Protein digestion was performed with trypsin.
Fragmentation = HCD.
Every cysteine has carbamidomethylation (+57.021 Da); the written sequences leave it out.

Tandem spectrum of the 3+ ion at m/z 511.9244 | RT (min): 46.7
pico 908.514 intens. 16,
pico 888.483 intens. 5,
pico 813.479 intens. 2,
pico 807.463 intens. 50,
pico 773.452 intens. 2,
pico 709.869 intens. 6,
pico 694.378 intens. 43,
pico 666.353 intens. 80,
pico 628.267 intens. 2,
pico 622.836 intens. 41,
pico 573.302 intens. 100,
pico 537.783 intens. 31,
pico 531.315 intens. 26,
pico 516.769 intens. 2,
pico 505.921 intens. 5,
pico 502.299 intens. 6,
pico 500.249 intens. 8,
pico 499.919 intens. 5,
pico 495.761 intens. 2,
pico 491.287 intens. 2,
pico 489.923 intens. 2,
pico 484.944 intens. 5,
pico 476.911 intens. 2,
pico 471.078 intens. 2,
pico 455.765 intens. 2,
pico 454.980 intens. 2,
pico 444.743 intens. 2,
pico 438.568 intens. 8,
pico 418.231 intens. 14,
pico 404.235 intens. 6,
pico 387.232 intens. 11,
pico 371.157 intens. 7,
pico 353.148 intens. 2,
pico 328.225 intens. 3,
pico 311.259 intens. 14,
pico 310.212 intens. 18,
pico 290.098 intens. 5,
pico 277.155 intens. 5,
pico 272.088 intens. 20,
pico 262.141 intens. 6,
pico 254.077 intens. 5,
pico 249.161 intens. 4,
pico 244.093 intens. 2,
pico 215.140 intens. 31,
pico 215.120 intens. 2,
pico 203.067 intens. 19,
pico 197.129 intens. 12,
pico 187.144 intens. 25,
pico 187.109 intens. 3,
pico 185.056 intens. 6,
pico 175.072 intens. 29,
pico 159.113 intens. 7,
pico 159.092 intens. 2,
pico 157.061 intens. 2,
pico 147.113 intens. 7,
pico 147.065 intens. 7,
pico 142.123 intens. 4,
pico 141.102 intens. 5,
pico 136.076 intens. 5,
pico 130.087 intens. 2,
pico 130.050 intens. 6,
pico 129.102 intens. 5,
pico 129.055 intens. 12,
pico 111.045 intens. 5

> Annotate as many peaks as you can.
147.113 -> y1; 262.141 -> y2; 773.452 -> y6; 387.232 -> y6 2+; 888.483 -> y7; 444.743 -> y7 2+; 537.783 -> y8 2+; 573.302 -> y9 2+; 622.836 -> y10 2+; 666.353 -> y11 2+; 709.869 -> y12 2+; 203.067 -> b2; 290.098 -> b3; 129.102 -> y1-H2O; 130.087 -> y1-NH3; 185.056 -> b2-H2O; 272.088 -> b3-H2O; 371.157 -> b4-H2O; 628.267 -> b6-H2O; 175.072 -> a2; 505.921 -> p-H2O 3+; 159.113 -> internal-SV-CO; 187.109 -> internal-SV; 159.092 -> W immonium

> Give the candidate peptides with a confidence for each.
* DSSVAWDERLLDK [0.99]

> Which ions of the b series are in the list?
b2 and b3.

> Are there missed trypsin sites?
Missed cleavages: 1; C-terminal to R9.